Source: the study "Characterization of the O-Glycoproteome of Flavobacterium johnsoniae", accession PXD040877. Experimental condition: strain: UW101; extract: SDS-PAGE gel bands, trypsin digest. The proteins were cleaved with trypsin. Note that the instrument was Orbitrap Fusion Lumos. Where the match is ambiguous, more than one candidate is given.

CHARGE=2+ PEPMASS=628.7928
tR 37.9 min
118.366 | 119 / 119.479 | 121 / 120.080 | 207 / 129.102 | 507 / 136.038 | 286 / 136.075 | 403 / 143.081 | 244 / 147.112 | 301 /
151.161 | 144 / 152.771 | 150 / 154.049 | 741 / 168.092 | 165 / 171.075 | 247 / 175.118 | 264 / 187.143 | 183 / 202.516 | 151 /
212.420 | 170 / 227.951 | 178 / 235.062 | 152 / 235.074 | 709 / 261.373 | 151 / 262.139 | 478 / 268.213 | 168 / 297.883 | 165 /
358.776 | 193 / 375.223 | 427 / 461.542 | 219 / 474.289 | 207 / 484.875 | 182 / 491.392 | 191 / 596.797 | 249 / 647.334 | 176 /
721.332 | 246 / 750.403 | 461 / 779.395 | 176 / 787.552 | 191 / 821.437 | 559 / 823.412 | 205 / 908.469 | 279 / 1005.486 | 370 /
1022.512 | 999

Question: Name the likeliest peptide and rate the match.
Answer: SM(ox)NSAFEVLDK
P(correct): 99%

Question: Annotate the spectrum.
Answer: F immonium at 120.080 | y1-H2O at 129.102 | y1 at 147.112 | b2-CH4SO at 171.075 | b2 at 235.074 | y2 at 262.139 | y3 at 375.223 | y4 at 474.289 | parent-CH4SO++ at 596.797 | y6 at 750.403 | y7 at 821.437 | y8 at 908.469 | y9-NH3 at 1005.486 | y9 at 1022.512

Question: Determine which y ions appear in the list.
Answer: y1, y2, y3, y4, y6, y7, y8 and y9.

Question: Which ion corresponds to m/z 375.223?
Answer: That's y3 at m/z 375.223, in other words the last 3 residues (LDK), charge 1+.